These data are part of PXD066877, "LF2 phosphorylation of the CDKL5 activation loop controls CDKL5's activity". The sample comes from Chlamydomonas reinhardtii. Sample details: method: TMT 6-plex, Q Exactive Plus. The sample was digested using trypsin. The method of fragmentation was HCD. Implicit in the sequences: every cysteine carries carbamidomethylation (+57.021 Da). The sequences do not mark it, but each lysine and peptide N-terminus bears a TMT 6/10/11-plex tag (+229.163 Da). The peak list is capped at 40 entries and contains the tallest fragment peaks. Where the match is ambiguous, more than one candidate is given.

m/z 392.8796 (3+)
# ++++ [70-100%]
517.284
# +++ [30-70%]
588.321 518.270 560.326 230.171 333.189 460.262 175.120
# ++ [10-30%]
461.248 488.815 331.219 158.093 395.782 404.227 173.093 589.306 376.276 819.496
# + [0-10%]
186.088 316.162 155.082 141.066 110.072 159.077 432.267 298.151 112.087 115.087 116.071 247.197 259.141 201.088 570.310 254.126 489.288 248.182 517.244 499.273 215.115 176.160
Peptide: TEGAAGGAGTR [highly likely]
Error: +6.1 ppm; Intensity explained: 81%; Cleavages seen: 9 of 10; Protein match: Dynein-1-beta heavy chain, flagellar inner arm I1 complex (DHC10, Q9MBF8); Position in protein: 4226-4236; Neutral mass: 1175.617 Da
Fragment ions: 175.12 is y1; 333.19 is y3; 404.23 is y4; 461.25 is y5; 518.27 is y6; 589.31 is y7; 331.22 is b1; 460.26 is b2; 517.28 is b3; 588.32 is b4; 158.09 is y1-NH3; 259.14 is y2-NH3; 316.16 is y3-NH3; 499.27 is b3-H2O; 570.31 is b4-H2O; 432.27 is a2; 489.29 is a3; 560.33 is a4; 141.07 is int GT-H2O; 159.08 is int GT; 186.09 is int AGG; 112.09 is immonium R-NH3; 230.17 is tag ion